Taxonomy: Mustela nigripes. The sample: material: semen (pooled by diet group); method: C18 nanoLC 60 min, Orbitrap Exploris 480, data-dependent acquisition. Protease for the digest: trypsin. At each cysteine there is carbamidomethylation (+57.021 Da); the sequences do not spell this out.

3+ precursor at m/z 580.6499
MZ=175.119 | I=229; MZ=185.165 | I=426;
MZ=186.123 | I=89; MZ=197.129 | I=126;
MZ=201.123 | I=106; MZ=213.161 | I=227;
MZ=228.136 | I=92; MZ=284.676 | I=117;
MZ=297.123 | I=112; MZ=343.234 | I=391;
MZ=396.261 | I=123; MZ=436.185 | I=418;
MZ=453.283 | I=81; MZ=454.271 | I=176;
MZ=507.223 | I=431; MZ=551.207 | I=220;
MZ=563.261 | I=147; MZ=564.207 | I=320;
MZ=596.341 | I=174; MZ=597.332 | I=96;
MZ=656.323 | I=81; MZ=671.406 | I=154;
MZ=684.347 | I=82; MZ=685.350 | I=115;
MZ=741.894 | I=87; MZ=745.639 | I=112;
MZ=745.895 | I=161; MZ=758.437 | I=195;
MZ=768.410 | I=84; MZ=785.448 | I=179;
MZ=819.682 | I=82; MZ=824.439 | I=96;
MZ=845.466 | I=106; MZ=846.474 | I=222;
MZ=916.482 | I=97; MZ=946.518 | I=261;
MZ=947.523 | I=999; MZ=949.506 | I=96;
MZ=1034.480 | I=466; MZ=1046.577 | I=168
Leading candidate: AEKGPIVEMNSIQPVK
Reliability: 90%
Modifications: none; Monoisotopic mass: 1738.9288 Da; Error: -0.5 ppm; Cleavages seen: 5 of 15; Neutral mass: 1738.928 Da; Order taken from the database: A1-I6, V7-E8, S11-Q13, P14-K16
Peak assignments: {"343.234": "y3 +PVK", "671.406": "y6 +SIQ", "785.448": "y7 +N", "916.482": "y8 +M", "596.341": "b6", "824.439": "b8 +VE", "453.283": "y4-H2O", "454.271": "y4-NH3"}